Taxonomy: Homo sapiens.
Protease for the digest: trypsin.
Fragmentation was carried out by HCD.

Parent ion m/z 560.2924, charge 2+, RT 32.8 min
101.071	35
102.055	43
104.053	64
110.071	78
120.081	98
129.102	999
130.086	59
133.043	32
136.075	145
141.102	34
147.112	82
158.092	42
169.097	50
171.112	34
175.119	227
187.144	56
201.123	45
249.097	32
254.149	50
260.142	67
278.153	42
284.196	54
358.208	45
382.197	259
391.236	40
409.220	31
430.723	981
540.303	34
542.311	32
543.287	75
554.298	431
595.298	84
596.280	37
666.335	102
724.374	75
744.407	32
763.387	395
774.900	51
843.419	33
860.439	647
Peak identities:
y1 175.12
y3 409.22
y4 595.30
y5 666.34
y6 763.39
y6^2 382.20
y7 860.44
y7^2 430.72
b2 260.14
y1-NH3 158.09
y7-NH3 843.42
int. PA-CO 141.10
int. PA 169.10
Imm-M 104.05
Imm-Y 136.08
Call: MKPPAWYAR
Certainty: 99%
Runners-up: none close
Modifications: none; Chemical formula: C53H78N14O11S; Calculated monoisotopic mass: 1118.5695 Da; Precursor error: +0.6 ppm; Protein match: Tektin-like protein 1 (TEKTL1, Q8IYK2); Position in protein: 100-108; Organism: Homo sapiens; Measured neutral mass: 1118.570 Da; Order not shown by the fragments: M1-K2, Y7-A8